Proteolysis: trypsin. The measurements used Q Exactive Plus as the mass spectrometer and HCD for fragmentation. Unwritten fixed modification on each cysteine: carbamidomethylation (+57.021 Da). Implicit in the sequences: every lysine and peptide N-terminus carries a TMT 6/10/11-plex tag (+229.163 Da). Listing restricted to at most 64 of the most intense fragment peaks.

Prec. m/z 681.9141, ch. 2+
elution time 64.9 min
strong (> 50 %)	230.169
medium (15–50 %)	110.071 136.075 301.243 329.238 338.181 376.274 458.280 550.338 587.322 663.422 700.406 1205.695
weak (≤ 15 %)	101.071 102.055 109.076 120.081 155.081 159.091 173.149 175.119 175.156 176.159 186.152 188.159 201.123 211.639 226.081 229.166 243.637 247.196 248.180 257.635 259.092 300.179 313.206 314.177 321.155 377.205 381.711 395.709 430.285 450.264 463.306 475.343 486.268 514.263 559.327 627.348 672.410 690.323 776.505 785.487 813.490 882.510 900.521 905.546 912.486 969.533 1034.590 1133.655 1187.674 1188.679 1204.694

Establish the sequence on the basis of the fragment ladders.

Precursor: m/z 681.9141; charge: 2+; neutral mass: 1361.814 Da.

y ions: C-terminus first, starting mass water plus a proton (19.018):
y1 376.274: +357.256 = K(+229.16)
y2 463.306: +87.032 = S
y3 550.338: +87.032 = S
y4 663.422: +113.084 = L/I
y5 776.505: +113.083 = L/I
y6 905.546: +129.041 = E
y7 1034.590: +129.044 = E
Spacing between the final y ion and MH+: 328.23 = V with the terminal +229.16

From a start of one proton (1.007), the b ions read from the N-terminal end:
b1 329.238: +328.231 = V with the terminal +229.16
b2 458.280: +129.042 = E
b3 587.322: +129.042 = E
b4 700.406: +113.084 = L/I
b5 813.490: +113.084 = L/I
b6 900.521: +87.031 = S
From: last b ion; to: whole peptide (MH+ - H2O); difference: 444.29 = a gap, perhaps K(+229.16) + S

For the matched peptide, VEEILSSK, the calculated mass is 1361.817 Da. The mass differences alone cannot distinguish L from I.

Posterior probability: 99%
Peak annotations:
102.06 → imm. E
201.12 → LS internal
230.17 → whole tag
259.09 → EE internal
301.24 → a1
329.24 → b1
376.27 → y1
430.29 → a2
458.28 → b2
463.31 → y2
550.34 → y3
559.33 → a3
587.32 → b3
663.42 → y4
672.41 → a4
700.41 → b4
776.51 → y5
813.49 → b5
882.51 → b6-H2O
900.52 → b6
905.55 → y6
1034.59 → y7